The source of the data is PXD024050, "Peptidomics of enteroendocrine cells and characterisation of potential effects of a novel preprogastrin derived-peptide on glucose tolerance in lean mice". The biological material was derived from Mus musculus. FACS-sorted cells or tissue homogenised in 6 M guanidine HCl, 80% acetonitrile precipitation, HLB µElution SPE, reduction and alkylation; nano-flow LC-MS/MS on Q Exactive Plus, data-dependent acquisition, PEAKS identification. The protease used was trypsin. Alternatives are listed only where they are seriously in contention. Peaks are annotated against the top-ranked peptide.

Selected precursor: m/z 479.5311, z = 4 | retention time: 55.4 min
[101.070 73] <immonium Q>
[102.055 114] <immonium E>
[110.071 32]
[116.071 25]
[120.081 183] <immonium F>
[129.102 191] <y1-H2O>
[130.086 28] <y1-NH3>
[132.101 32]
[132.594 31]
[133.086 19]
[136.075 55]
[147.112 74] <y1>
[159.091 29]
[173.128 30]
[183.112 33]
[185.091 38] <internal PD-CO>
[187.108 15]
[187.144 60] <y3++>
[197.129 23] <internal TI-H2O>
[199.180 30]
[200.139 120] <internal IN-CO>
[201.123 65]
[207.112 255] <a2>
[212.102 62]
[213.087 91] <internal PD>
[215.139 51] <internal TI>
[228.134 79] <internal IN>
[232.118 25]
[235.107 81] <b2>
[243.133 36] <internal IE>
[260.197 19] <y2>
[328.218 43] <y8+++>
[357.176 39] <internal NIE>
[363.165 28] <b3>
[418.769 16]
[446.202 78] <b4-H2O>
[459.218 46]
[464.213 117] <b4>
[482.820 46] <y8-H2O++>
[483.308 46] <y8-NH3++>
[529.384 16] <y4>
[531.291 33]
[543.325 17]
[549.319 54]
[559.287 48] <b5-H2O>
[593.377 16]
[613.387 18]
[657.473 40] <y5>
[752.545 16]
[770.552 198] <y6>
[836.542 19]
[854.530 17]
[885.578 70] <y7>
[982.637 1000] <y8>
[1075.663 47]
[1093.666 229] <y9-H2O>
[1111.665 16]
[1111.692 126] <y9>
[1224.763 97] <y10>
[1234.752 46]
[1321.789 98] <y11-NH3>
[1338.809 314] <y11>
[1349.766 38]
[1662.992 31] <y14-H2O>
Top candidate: SFQTINIEPDIKRLLK 0.99
Molecular formula: C87H147N23O25
Mass error: +0.8 ppm
Explained intensity: 83%
Backbone bonds with an ion: 14 of 15
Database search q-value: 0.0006
From protein: Glutathione peroxidase 2 (Gpx2, Q9JHC0)
Position in protein: 172-187
Taxon: Mus musculus